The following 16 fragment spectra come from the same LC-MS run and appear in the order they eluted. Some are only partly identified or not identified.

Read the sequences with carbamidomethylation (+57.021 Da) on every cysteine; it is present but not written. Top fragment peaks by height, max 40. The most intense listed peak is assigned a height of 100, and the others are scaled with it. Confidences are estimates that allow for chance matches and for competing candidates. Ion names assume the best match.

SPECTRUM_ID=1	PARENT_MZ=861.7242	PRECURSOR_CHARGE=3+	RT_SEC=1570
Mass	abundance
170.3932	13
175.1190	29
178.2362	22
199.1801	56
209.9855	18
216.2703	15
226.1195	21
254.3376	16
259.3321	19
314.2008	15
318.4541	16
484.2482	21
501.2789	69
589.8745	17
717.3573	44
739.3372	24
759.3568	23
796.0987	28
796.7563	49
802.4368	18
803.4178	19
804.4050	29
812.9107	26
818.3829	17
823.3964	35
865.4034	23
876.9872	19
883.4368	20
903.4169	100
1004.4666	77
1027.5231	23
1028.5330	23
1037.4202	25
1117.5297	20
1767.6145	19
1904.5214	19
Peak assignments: 175.12: y1, 199.18: a2, 226.12: internal PQ, 484.25: y4-NH3, 501.28: y4, 717.36: y6, 883.44: b8, 903.42: y8, 1004.47: y9
Suggested sequence: IISSHGCKVDNS[+79.9663]SLTGESEPQTR picked at isotope +1
Confidence in the match: 30%
Other contenders: IISSHGCKVDNSS[+79.9663]LTGESEPQTR picked at isotope +1 (prob. 25%); IISS[+79.9663]HGCKVDNSSLTGESEPQTR picked at isotope +1 (prob. 15%); IIS[+79.9663]SHGCKVDNSSLTGESEPQTR picked at isotope +1 (prob. 10%)
Measured neutral mass: 2582.151 Da (M+1 peak)

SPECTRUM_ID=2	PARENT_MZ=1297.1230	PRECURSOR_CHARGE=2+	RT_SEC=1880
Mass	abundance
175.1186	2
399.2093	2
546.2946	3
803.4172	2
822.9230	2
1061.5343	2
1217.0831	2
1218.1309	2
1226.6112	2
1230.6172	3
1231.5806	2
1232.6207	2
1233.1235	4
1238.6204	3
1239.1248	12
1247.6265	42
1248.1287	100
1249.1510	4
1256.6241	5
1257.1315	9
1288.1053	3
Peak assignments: 175.12: y1, 399.21: b5, 546.29: y4, 803.42: y6, 1247.63: parent-H3PO4²⁺, 1248.13: parent-H3PO4²⁺+i, 1288.11: parent-NH3²⁺
Suggested sequence: AGGGRPSSPS[+79.9663]PSVVSEKEKEELER picked at isotope +1
Confidence in the match: 20%
Other contenders: AGGGRPSS[+79.9663]PSPSVVSEKEKEELER picked at isotope +1 (prob. 20%); AGGGRPS[+79.9663]SPSPSVVSEKEKEELER picked at isotope +1 (prob. 5%); AGGGRPSSPSPS[+79.9663]VVSEKEKEELER picked at isotope +1 (prob. 5%)
Measured neutral mass: 2592.231 Da (M+1 peak)

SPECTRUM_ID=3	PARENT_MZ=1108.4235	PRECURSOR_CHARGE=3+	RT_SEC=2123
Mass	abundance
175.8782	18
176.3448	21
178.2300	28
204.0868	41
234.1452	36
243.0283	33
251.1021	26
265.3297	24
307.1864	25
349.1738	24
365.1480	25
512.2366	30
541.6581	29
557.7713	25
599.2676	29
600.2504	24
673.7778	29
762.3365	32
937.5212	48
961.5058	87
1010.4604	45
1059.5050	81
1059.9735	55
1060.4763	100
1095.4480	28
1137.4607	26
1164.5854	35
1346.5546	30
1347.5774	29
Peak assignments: 234.15: y2, 349.17: y3, 365.15: internal YSN, 512.24: y4, 599.27: y5, 600.25: b6, 673.78: y14²⁺, 762.34: y6, 1346.55: y14
Suggested sequence: GYGHGQGSYSSYSNSYNS[+79.9663]PGGGGGSDYSYDSK picked at isotope +1
Confidence in the match: 15%
Other contenders: GYGHGQGS[+79.9663]YSSYSNSYNSPGGGGGSDYSYDSK picked at isotope +1 (prob. 5%); GYGHGQGSYS[+79.9663]SYSNSYNSPGGGGGSDYSYDSK picked at isotope +1 (prob. 5%); GYGHGQGSYSS[+79.9663]YSNSYNSPGGGGGSDYSYDSK picked at isotope +1 (prob. 5%)
Measured neutral mass: 3322.249 Da (M+1 peak)

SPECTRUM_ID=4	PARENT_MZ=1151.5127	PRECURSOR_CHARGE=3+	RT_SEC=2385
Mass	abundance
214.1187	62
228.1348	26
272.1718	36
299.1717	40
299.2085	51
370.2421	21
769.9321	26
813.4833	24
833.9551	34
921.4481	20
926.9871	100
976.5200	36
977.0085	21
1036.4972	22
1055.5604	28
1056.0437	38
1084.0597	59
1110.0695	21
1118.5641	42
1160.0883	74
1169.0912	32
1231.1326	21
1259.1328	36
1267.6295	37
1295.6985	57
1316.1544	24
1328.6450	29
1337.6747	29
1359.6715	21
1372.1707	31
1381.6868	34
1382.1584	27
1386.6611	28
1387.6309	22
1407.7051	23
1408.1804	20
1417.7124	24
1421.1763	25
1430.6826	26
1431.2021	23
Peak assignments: 214.12: b3, 228.13: internal GGL, 272.17: y2, 299.17: internal GGLA, 769.93: y14²⁺, 813.48: y7, 833.96: y15²⁺, 926.99: y17²⁺, 976.52: y18²⁺, 1055.56: y20²⁺, 1084.06: y21²⁺, 1118.56: y22-H3PO4²⁺, 1169.09: y23-H3PO4²⁺, 1295.70: y12
Suggested sequence: VGGLAS[+79.9663]GTGS[+79.9663]ATS[+79.9663]GGTVGEQSRPGAQEQLATKPR
Confidence in the match: 35%
Other contenders: VGGLAS[+79.9663]GT[+79.9663]GSATS[+79.9663]GGTVGEQSRPGAQEQLATKPR (prob. 25%); VGGLASGT[+79.9663]GS[+79.9663]ATS[+79.9663]GGTVGEQSRPGAQEQLATKPR (prob. 10%)
Measured neutral mass: 3451.516 Da

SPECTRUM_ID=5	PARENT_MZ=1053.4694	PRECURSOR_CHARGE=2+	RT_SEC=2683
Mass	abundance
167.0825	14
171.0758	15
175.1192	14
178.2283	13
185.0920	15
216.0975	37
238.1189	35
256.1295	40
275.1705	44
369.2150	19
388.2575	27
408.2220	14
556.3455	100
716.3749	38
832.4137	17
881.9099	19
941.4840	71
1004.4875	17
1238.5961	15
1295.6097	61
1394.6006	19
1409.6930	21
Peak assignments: 167.08: internal PS-H2O, 185.09: internal PS, 216.10: b3, 238.12: internal PSA-H2O, 256.13: internal PSA, 275.17: y3, 369.22: internal PSAL, 388.26: y4, 556.35: y6, 716.37: y7, 832.41: y20-H3PO4²⁺, 941.48: y10, 1004.49: parent-H3PO4²⁺, 1238.60: y15-H3PO4, 1295.61: y16-H3PO4
Suggested sequence: SGAEPSALGGGGGS[+79.9663]PGACPALGAK
Confidence in the match: 90%
Other contenders: none close
Formula: C83H137N26O34PS
Measured neutral mass: 2104.924 Da

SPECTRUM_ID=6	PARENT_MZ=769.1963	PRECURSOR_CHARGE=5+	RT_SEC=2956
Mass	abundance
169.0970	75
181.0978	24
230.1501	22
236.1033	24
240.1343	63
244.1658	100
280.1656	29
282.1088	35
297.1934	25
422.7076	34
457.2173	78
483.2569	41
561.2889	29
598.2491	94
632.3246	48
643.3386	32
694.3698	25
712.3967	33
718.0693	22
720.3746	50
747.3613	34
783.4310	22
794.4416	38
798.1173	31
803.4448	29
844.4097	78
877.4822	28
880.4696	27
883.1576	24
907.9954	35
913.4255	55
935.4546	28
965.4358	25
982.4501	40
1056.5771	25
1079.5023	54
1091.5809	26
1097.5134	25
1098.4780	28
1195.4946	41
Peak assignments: 169.10: internal PA, 230.15: b2, 240.13: internal PAA, 244.17: y2, 297.19: internal PAK, 422.71: y8²⁺, 457.22: y9-H3PO4²⁺, 483.26: internal PAKAD, 561.29: y5, 598.25: y11²⁺, 632.32: y6, 712.40: b7, 747.36: y7, 794.44: b15²⁺, 803.44: b23³⁺, 844.41: y8, 883.16: b26³⁺, 908.00: b17²⁺, 913.43: y9-H3PO4, 1097.51: y11-H3PO4, 1195.49: y11
Suggested sequence: KTPAKADPVLLN[+0.9840]NHSNLKPAPTVPAAPSS[+79.9663]PDATSEPK
Confidence in the match: 45%
Other contenders: KTPAKADPVLLNN[+0.9840]HSNLKPAPTVPAAPSS[+79.9663]PDATSEPK (prob. 35%); KTPAKADPVLLNNHSN[+0.9840]LKPAPTVPAAPSS[+79.9663]PDATSEPK (prob. 10%)
Measured neutral mass: 3840.945 Da

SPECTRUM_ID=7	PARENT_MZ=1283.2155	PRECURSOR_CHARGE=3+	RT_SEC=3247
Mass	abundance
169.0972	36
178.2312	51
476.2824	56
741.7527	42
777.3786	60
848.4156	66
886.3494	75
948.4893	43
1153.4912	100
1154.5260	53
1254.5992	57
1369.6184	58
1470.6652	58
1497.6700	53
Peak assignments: 169.10: internal PA, 476.28: y4, 777.38: y7, 848.42: y8, 1254.60: y12, 1369.62: y13, 1497.67: y15
Suggested sequence: LS[+79.9663]DPAVCGDRQPGDPSNTSAEDGADSGYVAADDTLSR picked at isotope +1
Confidence in the match: 20%
Other contenders: LSDPAVCGDRQPGDPS[+79.9663]NTSAEDGADSGYVAADDTLSR picked at isotope +1 (prob. 15%); LSDPAVCGDRQPGDPSNTS[+79.9663]AEDGADSGYVAADDTLSR picked at isotope +1 (prob. 15%); LSDPAVCGDRQPGDPSNT[+79.9663]SAEDGADSGYVAADDTLSR picked at isotope +1 (prob. 5%)
Measured neutral mass: 3846.625 Da (M+1 peak)

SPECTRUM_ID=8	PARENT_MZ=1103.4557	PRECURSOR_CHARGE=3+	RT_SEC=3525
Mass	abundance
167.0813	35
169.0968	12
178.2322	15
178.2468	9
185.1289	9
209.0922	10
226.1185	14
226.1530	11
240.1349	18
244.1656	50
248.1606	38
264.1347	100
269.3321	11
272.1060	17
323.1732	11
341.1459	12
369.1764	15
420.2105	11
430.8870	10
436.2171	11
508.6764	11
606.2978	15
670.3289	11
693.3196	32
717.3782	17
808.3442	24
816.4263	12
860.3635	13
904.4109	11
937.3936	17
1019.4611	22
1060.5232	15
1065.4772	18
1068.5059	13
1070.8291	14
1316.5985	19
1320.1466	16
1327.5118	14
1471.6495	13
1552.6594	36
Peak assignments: 185.13: b2, 226.15: y2-H2O, 244.17: y2, 369.18: b4-NH3, 717.38: y7, 1060.52: y10
Suggested sequence: AISNDALDSST[+79.9663]PGSEGSS[+79.9663]PDAQEDVTGDSLPK picked at isotope +1
Confidence in the match: 10%
Other contenders: AISNDALDSSTPGSEGS[+79.9663]S[+79.9663]PDAQEDVTGDSLPK picked at isotope +1 (prob. 10%); AISNDALDSS[+79.9663]TPGSEGSS[+79.9663]PDAQEDVTGDSLPK picked at isotope +1 (prob. 5%); AISNDALDS[+79.9663]STPGSEGSS[+79.9663]PDAQEDVTGDSLPK picked at isotope +1 (prob. 5%)
Measured neutral mass: 3307.345 Da (M+1 peak)

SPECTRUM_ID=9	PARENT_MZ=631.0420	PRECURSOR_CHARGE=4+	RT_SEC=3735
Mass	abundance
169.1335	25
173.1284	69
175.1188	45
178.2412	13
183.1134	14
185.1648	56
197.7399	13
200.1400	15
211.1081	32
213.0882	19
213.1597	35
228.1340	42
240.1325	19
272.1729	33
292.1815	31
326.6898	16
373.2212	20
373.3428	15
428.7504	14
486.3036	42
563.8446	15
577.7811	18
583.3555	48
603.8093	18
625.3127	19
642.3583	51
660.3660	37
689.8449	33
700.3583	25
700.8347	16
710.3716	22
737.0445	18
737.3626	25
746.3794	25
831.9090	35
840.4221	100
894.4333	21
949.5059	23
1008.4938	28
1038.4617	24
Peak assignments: 175.12: y1, 200.14: a2, 211.11: b2-NH3, 228.13: b2, 272.17: y2, 292.18: y5²⁺, 326.69: y6-H3PO4²⁺, 373.22: y3, 486.30: y4, 583.36: y5
Suggested sequence: VQSLEGEKLS[+79.9663]PKS[+79.9663]DIS[+79.9663]PLTPR
Confidence in the match: 55%
Other contenders: VQS[+79.9663]LEGEKLS[+79.9663]PKSDIS[+79.9663]PLTPR (prob. 25%); VQS[+79.9663]LEGEKLSPKS[+79.9663]DIS[+79.9663]PLTPR (prob. 5%)
Measured neutral mass: 2520.139 Da

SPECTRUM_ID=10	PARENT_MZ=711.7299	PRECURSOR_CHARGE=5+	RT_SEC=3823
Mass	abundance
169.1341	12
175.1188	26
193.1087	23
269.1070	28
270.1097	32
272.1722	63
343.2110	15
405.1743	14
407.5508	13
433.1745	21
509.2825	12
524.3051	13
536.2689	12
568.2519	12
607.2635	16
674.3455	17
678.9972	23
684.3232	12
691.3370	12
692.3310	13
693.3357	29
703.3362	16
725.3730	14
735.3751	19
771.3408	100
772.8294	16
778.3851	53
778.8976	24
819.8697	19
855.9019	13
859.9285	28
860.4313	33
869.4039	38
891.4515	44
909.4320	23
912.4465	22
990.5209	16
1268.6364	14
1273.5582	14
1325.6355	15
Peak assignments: 175.12: y1, 269.11: b2, 272.17: y2, 509.28: y5-H3PO4, 568.25: b5, 607.26: y5, 771.34: b13²⁺, 778.39: y14-H3PO4²⁺, 819.87: b14²⁺, 859.93: y15-H3PO4²⁺, 860.43: y15-H3PO4²⁺+i, 869.40: b15²⁺, 912.45: y8-H3PO4, 1268.64: y11-H3PO4
Suggested sequence: HMLGEDDYTRPPEPVYSTVN[+0.9840]KLCDKPAS[+79.9663]PR picked at isotope +1
Confidence in the match: 90%
Other contenders: none close
Formula: C150H234N41O53PS2
Measured neutral mass: 3553.613 Da (M+1 peak)

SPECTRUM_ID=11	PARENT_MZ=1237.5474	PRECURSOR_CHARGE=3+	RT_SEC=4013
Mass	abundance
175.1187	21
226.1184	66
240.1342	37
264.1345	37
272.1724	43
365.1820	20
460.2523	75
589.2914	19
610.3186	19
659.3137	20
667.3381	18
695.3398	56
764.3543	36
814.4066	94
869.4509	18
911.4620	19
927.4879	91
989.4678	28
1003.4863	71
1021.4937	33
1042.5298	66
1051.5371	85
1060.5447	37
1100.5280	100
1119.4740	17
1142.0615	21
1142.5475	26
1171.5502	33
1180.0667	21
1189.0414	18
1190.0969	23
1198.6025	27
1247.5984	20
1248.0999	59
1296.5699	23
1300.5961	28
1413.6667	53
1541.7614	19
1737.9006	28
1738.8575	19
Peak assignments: 175.12: y1, 226.12: internal PQ, 240.13: b2-H2O, 460.25: y4, 589.29: y5, 764.35: b7-H3PO4, 814.41: y7, 869.45: y15²⁺, 927.49: y8, 1003.49: y17²⁺, 1021.49: b10-H3PO4, 1042.53: y9, 1051.54: y19-H3PO4²⁺, 1100.53: y19²⁺, 1119.47: b10, 1142.06: y20-H3PO4²⁺, 1171.55: y10, 1247.60: y22-H3PO4²⁺, 1296.57: y22²⁺, 1300.60: y11, 1413.67: y12, 1541.76: y13, 1737.90: y15
Suggested sequence: EKS[+79.9663]PPDQSAVPNT[+79.9663]PPST[+79.9663]PVKLEEDLPQEPTSR
Confidence in the match: 50%
Other contenders: EKS[+79.9663]PPDQSAVPNT[+79.9663]PPS[+79.9663]TPVKLEEDLPQEPTSR (prob. 20%); EKSPPDQS[+79.9663]AVPNT[+79.9663]PPST[+79.9663]PVKLEEDLPQEPTSR (prob. 15%); EKSPPDQS[+79.9663]AVPNT[+79.9663]PPS[+79.9663]TPVKLEEDLPQEPTSR (prob. 5%)
Measured neutral mass: 3709.620 Da

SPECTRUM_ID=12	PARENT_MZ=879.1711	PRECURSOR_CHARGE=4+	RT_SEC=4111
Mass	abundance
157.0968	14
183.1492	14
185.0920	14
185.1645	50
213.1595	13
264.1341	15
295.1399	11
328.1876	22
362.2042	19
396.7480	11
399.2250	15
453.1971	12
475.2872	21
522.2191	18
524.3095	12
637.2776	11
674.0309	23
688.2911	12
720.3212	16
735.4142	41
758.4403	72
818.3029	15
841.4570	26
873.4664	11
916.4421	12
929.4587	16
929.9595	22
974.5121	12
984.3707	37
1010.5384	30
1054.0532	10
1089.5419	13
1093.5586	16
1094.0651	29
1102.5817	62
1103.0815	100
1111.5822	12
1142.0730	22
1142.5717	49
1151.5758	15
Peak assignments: 396.75: y7²⁺, 453.20: internal PPEE, 524.31: y10²⁺, 720.32: b7-H2O, 841.46: y16²⁺, 984.37: b9-H2O, 1010.54: y20-H2O²⁺, 1054.05: y21-H3PO4²⁺, 1102.58: y22-H3PO4²⁺, 1103.08: y22-H3PO4²⁺+i, 1142.57: y22-H2O²⁺, 1151.58: y22²⁺
Suggested sequence: TPSPPEEPS[+79.9663]PLPS[+79.9663]PTASPN[+0.9840]HTLAPASPAPVRPR
Confidence in the match: 30%
Other contenders: none close
Measured neutral mass: 3512.655 Da

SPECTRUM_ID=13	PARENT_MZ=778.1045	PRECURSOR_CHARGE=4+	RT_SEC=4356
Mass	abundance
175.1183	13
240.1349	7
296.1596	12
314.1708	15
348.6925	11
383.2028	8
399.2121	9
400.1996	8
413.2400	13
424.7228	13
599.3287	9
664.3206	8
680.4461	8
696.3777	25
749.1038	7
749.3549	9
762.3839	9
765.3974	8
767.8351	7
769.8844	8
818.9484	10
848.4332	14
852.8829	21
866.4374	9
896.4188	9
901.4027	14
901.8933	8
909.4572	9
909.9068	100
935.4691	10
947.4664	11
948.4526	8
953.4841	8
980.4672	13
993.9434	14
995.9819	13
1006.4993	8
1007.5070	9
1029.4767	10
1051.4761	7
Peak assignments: 175.12: y1, 240.13: internal PAA, 348.69: y6²⁺, 383.20: y7-H3PO4²⁺, 399.21: y3, 599.33: y5, 696.38: y6, 765.40: y7-H3PO4, 866.44: y8-H3PO4, 953.48: y9-H3PO4, 1051.48: y9
Suggested sequence: AT[+79.9663]VVVEATEPEPSGSIGNPAASTS[+79.9663]PSLSHR picked at isotope +1
Confidence in the match: 30%
Other contenders: ATVVVEATEPEPS[+79.9663]GSIGNPAASTS[+79.9663]PSLSHR picked at isotope +1 (prob. 10%); ATVVVEAT[+79.9663]EPEPSGSIGNPAASTS[+79.9663]PSLSHR picked at isotope +1 (prob. 10%); ATVVVEATEPEPSGS[+79.9663]IGNPAASTS[+79.9663]PSLSHR picked at isotope +1 (prob. 10%)
Measured neutral mass: 3108.389 Da (M+1 peak)

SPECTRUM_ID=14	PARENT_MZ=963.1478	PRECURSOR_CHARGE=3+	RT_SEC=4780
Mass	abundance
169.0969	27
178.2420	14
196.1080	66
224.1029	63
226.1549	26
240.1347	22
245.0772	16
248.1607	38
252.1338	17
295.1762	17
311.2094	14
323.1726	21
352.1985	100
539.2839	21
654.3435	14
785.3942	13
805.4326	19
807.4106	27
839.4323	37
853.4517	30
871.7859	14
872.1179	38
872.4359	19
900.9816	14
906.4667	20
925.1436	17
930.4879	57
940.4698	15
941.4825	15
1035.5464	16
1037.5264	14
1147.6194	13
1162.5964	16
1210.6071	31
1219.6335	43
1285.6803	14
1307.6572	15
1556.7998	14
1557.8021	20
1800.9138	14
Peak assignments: 224.10: b3-H3PO4, 240.13: internal PAA, 248.16: y2, 352.20: b4-H3PO4, 539.28: internal PAAVEA, 805.43: y7, 906.47: y8, 941.48: y18-NH3²⁺, 1147.62: y10, 1210.61: y24-NH3²⁺, 1556.80: y14, 1557.80: y14+i
Suggested sequence: GS[+79.9663]PKPAAVEAVTAAGSQHIQTLTDEVTK picked at isotope +1
Confidence in the match: 85%
Other contenders: none close
Formula: C120H201N34O46P
Measured neutral mass: 2886.422 Da (M+1 peak)

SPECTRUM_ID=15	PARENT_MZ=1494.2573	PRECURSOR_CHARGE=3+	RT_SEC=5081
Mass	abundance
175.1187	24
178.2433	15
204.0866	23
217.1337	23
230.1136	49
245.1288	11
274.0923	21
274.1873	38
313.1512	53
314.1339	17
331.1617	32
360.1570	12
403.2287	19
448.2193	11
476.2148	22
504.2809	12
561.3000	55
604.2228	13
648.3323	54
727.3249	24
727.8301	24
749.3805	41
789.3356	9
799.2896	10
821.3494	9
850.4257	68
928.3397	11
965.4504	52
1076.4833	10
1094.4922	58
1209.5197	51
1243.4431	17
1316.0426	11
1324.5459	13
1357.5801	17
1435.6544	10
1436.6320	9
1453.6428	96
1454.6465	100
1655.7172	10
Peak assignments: 175.12: y1, 217.13: internal PF-CO, 230.11: b2, 245.13: internal PF, 274.19: y2, 313.15: b3-H2O, 314.13: b3-NH3, 331.16: b3, 360.16: internal PFD, 403.23: y3, 476.21: b4-H2O, 504.28: y4, 561.30: y5, 604.22: internal PFDED, 648.33: y6, 727.32: y13²⁺, 727.83: y13²⁺+i, 749.38: y7, 789.34: b7-H2O, 850.43: y8, 965.45: y9, 1076.48: y10-H2O, 1094.49: y10, 1209.52: y11, 1436.63: y13-NH3, 1453.64: y13, 1454.65: y13+i
Suggested sequence: TQTYPTDWS[+79.9663]DDESNNPFSSTDANGDSNPFDEDTTSGTEVR picked at isotope +1
Confidence in the match: 20%
Other contenders: TQTYPTDWSDDESNNPFSSTDANGDS[+79.9663]NPFDEDTTSGTEVR picked at isotope +1 (prob. 15%); TQTYPT[+79.9663]DWSDDESNNPFSSTDANGDSNPFDEDTTSGTEVR picked at isotope +1 (prob. 10%); TQTYPTDWSDDES[+79.9663]NNPFSSTDANGDSNPFDEDTTSGTEVR picked at isotope +1 (prob. 10%)
Measured neutral mass: 4479.750 Da (M+1 peak)

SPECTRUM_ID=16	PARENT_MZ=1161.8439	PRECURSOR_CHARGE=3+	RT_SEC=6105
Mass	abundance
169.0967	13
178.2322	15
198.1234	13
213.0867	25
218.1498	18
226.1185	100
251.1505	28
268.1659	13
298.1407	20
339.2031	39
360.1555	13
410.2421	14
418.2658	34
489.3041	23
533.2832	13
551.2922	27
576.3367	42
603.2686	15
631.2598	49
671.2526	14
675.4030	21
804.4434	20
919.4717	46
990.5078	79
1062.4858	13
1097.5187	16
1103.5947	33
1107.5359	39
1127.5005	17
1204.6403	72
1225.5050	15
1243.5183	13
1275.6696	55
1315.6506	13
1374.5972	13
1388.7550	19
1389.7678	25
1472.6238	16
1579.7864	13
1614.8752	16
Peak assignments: 198.12: internal PQ-CO, 218.15: y2, 226.12: internal PQ, 251.15: b2, 339.20: internal PQL, 360.16: internal IDM, 410.24: internal PQLA, 418.27: y4, 489.30: y5, 533.28: b5-H3PO4, 576.34: y6, 603.27: a5, 631.26: b5, 675.40: y7, 804.44: y8, 919.47: y9, 990.51: y10, 1103.59: y11, 1204.64: y12, 1275.67: y13, 1374.60: y26-H2O²⁺, 1388.76: y14, 1389.77: y14+i
Suggested sequence: HLS[+79.9663]NVSSTGS[+79.9663]IDMVDS[+79.9663]PQLATLADEVSASLAK
Confidence in the match: 20%
Other contenders: HLS[+79.9663]NVSS[+79.9663]TGSIDMVDS[+79.9663]PQLATLADEVSASLAK (prob. 15%); HLS[+79.9663]NVSST[+79.9663]GSIDMVDS[+79.9663]PQLATLADEVSASLAK (prob. 10%); HLS[+79.9663]NVS[+79.9663]STGSIDMVDS[+79.9663]PQLATLADEVSASLAK (prob. 10%)
Measured neutral mass: 3482.510 Da

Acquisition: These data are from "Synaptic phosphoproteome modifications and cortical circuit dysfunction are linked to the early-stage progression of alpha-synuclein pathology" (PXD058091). The sample analysed here came from Mus musculus. Experimental condition: strain: C57; material: sensorimotor cortex homogenate; treatment: monomeric alpha-synuclein (control); time: 3 months post-injection; extract: phosphopeptide enrichment (PolyMAC). The protease used was trypsin. For these measurements the instrument was Orbitrap Fusion Lumos and fragmentation was done by HCD.